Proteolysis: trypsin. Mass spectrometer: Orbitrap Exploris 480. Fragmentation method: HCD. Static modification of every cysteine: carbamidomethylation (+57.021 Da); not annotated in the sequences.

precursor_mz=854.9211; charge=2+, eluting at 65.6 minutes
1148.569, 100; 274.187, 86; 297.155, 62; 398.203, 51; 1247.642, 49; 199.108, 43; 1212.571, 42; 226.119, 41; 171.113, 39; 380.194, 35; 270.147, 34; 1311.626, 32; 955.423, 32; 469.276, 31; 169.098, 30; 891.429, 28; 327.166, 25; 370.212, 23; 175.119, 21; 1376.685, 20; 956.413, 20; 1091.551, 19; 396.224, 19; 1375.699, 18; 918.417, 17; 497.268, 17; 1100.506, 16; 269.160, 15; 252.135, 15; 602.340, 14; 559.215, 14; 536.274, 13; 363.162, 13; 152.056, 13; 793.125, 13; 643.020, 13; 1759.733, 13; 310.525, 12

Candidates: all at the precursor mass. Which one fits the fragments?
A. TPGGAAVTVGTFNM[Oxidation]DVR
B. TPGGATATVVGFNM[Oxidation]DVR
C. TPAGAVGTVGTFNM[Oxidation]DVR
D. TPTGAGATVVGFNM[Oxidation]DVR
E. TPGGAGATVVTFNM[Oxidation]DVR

Which one? C, TPAGAVGTVGTFNM[Oxidation]DVR. Matching b and y ions: 4 for A, 3 for B, 10 for C, 3 for D and 3 for E.

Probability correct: 99%
Peak labels: 169.098: int. PA | 171.113: a2 | 175.119: y1 | 199.108: b2 | 226.119: int. PAG | 252.135: b3-H2O | 270.147: b3 | 274.187: y2 | 297.155: int. PAGA | 327.166: b4 | 380.194: b5-H2O | 396.224: int. PAGAV | 398.203: b5 | 469.276: a6 | 497.268: b6 | 891.429: y8-CH4SO | 955.423: y8 | 1091.551: y10-CH4SO | 1148.569: y11-CH4SO | 1212.571: y11 | 1247.642: y12-CH4SO | 1311.626: y12 | 1375.699: y14-CH4SO